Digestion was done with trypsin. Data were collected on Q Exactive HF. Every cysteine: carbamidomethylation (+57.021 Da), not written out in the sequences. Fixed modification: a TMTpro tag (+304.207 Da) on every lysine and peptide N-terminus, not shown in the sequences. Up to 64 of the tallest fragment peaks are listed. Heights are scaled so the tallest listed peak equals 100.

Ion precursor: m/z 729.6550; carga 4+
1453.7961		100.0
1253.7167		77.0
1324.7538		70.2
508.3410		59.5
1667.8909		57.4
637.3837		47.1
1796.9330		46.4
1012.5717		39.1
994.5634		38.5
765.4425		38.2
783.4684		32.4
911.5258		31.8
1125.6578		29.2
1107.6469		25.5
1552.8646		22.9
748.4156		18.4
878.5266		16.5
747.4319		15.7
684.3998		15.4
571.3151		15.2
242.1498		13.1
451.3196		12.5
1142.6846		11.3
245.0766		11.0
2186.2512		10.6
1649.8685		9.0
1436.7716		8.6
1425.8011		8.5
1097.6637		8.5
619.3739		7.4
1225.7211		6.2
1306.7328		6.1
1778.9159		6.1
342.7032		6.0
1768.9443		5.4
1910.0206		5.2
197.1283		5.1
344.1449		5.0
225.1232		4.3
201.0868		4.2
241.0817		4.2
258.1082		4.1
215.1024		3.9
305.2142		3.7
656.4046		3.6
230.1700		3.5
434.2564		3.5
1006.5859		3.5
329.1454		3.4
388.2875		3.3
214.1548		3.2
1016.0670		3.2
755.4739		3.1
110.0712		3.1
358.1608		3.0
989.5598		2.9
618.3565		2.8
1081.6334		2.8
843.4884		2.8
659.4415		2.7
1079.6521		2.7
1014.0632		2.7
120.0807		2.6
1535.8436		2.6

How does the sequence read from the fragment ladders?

The uncharged mass of the precursor at m/z 729.6550 (4+) is 2914.591 Da.

y-ion series, C-terminus onward, starting at 19.018 (water plus a proton):
y1 451.3196: +432.3018 = K(+304.21)
y2 508.3410: +57.0214 = G
y3 637.3837: +129.0427 = E
y4 765.4425: +128.0588 = Q
y5 878.5266: +113.0841 = L/I
y6 1006.5859: +128.0593 = Q
Going from the last y ion to the whole peptide (MH+): 1909.01 = a gap that this step does not resolve

The b ladder begins at 1.007 (a proton) and is read from the N-terminus:
b1 434.2564: +433.2491 = E with the terminal +304.21
b2 571.3151: +137.0587 = H
b3 684.3998: +113.0847 = L/I
b4 783.4684: +99.0686 = V
b5 911.5258: +128.0574 = Q
b6 1012.5717: +101.0459 = T
b7 1125.6578: +113.0861 = L/I
b8 1253.7167: +128.0589 = Q
b9 1324.7538: +71.0371 = A
b10 1453.7961: +129.0423 = E
b11 1552.8646: +99.0685 = V
b12 1667.8909: +115.0263 = D
b13 1796.9330: +129.0421 = E
b14 1910.0206: +113.0876 = L/I

The matched peptide reads EHLVQTLQAEVDELQIQEGK and has a calculated mass of 2914.590 Da. Note that the steps do not separate L from I.

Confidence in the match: 99%
Explained peaks:
| m/z | ion |
|---|---|
| 110.0712 | H immonium |
| 201.0868 | int AE |
| 214.1548 | int LQ-CO |
| 215.1024 | int VD |
| 242.1498 | int LQ |
| 245.0766 | int DE |
| 258.1082 | int QE |
| 305.2142 | tag ion |
| 329.1454 | int QAE |
| 342.7032 | b3^2 |
| 344.1449 | int EVD |
| 358.1608 | int DEL |
| 434.2564 | b1 |
| 451.3196 | y1 |
| 508.3410 | y2 |
| 571.3151 | b2 |
| 618.3565 | b8-H2O^2 |
| 619.3739 | y3-H2O |
| 637.3837 | y3 |
| 656.4046 | a3 |
| 684.3998 | b3 |
| 747.4319 | y4-H2O |
| 748.4156 | y4-NH3 |
| 755.4739 | a4 |
| 765.4425 | y4 |
| 783.4684 | b4 |
| 878.5266 | y5 |
| 911.5258 | b5 |
| 989.5598 | y6-NH3 |
| 994.5634 | b6-H2O |
| 1006.5859 | y6 |
| 1012.5717 | b6 |
| 1097.6637 | a7 |
| 1107.6469 | b7-H2O |
| 1125.6578 | b7 |
| 1225.7211 | a8 |
| 1253.7167 | b8 |
| 1306.7328 | b9-H2O |
| 1324.7538 | b9 |
| 1425.8011 | a10 |
| 1436.7716 | b10-NH3 |
| 1453.7961 | b10 |
| 1535.8436 | b11-NH3 |
| 1552.8646 | b11 |
| 1649.8685 | b12-H2O |
| 1667.8909 | b12 |
| 1768.9443 | a13 |
| 1778.9159 | b13-H2O |
| 1796.9330 | b13 |
| 1910.0206 | b14 |